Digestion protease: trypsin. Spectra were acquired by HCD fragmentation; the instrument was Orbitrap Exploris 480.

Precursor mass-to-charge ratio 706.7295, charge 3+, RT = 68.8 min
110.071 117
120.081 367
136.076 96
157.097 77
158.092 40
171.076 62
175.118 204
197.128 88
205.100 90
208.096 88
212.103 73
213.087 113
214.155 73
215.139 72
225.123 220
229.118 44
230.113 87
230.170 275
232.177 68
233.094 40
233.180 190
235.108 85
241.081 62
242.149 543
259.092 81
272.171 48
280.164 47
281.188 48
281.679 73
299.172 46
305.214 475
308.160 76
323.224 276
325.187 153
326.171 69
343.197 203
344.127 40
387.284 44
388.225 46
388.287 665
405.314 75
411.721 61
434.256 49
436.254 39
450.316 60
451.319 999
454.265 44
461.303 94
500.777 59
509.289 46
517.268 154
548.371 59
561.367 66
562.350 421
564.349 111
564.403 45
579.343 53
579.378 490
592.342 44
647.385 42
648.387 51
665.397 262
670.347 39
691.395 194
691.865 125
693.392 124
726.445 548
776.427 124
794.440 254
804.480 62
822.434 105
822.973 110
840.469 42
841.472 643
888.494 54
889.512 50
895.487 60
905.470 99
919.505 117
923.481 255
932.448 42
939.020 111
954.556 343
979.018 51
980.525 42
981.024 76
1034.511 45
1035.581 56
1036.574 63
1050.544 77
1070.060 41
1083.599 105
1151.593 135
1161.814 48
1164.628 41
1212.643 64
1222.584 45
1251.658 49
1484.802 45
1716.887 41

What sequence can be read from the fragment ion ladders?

Since the precursor at m/z 706.7295 has charge 3+, its neutral mass is 2117.167 Da.

In the y series, reading runs from the C-terminus and begins at water plus a proton (19.018):
y1 451.319: +432.301 = K(+304.21)
y2 579.378: +128.059 = Q
y3 726.445: +147.067 = F
y4 841.472: +115.027 = D
y5 954.556: +113.084 = L/I
y6 1083.599: +129.043 = E
y7 1212.643: +129.044 = E
Whole peptide (MH+) minus the last y ion: 905.53 = an unread stretch

b series (read from the N-terminus; start 1.007, a proton):
b2 242.149: +241.142 = tentatively L/I + Q, order unknown
b3 343.197: +101.048 = T
b 1035.581: +692.384 = an unread stretch
b 1164.628: +129.047 = E

Joining the ladders at b 343.197 and y 1212.643: 563.34 = tentatively K(+304.21) + M, order unknown

These steps get as far as (241.142 Da)T(563.34 Da)EELDFQK(tmtpro), leaving the gaps open. Any L could be I.

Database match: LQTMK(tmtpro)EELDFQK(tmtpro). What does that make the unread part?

- LQ: calculated 241.143, observed 241.142
- MK(tmtpro): calculated 563.343, observed 563.34
Total: 2117.169 Da calculated, 2117.167 Da from the precursor.

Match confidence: 99%
Interpreted peaks: imm F (120.08), int(TM-CO) (205.10), int(QT-H2O) (212.10), a2 (214.16), b2-NH3 (225.12), int(LD) (229.12), int(QT) (230.11), int(TM) (233.09), int(EE-H2O) (241.08), b2 (242.15), int(EE) (259.09), y2-NH3++ (281.68), intact tag (305.21), b3-H2O (325.19), b3-NH3 (326.17), b3 (343.20), y1 (451.32), b6-H2O++ (509.29), y2-H2O (561.37), y2-NH3 (562.35), int(MK(tmtpro)) (564.35), y2 (579.38), int(TMK(tmtpro)-H2O) (647.39), int(TMK(tmtpro)) (665.40), int(K(tmtpro)EE) (691.40), int(MK(tmtpro)E) (693.39), y3 (726.45), int(TMK(tmtpro)E) (794.44), int(K(tmtpro)EEL) (804.48), int(MK(tmtpro)EE) (822.43), y8++ (822.97), y4 (841.47), y9++ (888.49), b5-NH3 (889.51), y10++ (939.02), y5 (954.56), b6 (1035.58), y6 (1083.60), b7 (1164.63), y7 (1212.64)